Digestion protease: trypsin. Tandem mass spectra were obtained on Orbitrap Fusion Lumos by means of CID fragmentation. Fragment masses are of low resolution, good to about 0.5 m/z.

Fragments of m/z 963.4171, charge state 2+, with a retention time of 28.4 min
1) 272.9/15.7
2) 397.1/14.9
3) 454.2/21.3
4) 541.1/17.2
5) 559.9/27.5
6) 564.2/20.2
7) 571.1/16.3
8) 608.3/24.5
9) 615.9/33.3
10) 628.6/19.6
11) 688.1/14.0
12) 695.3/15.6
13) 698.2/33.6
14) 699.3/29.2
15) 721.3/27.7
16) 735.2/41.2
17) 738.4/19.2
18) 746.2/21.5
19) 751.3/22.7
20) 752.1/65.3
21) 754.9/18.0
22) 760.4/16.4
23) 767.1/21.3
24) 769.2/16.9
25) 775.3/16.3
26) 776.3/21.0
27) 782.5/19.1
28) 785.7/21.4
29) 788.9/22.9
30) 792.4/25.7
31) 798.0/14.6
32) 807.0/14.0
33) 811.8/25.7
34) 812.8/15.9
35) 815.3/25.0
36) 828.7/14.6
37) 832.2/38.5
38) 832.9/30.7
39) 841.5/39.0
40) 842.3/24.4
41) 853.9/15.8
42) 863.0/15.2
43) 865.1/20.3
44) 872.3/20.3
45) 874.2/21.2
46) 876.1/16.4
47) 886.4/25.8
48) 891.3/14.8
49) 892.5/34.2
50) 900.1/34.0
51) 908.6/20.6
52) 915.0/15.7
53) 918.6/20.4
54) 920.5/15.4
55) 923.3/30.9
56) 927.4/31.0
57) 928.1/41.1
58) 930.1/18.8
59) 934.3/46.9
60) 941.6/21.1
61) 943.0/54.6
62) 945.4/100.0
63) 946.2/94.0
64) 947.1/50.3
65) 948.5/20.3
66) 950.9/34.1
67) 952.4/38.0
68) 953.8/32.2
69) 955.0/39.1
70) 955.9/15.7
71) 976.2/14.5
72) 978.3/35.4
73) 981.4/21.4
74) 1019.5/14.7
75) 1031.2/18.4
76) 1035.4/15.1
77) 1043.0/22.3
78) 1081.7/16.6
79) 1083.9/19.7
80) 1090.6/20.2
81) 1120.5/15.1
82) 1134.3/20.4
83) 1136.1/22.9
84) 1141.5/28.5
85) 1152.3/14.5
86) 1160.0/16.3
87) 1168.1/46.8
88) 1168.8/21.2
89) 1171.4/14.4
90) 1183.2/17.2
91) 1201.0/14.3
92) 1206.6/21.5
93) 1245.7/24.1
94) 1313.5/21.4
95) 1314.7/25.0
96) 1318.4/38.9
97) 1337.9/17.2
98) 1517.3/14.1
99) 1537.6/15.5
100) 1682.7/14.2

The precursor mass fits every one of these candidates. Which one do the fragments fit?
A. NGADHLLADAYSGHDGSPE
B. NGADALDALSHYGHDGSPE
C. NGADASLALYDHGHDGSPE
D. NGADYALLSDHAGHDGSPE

The answer is A, NGADHLLADAYSGHDGSPE. Totals of matched b and y ions: 18 for A, 7 for B, 7 for C and 7 for D.

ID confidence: very high, 99%
Peak annotations: 608.3 b6, 698.2 y7, 721.3 b7, 775.3 b8-NH3, 792.4 b8, 841.5 b17++, 978.3 b10, 1019.5 y10, 1134.3 y11, 1141.5 b11, 1318.4 y13, 1537.6 b15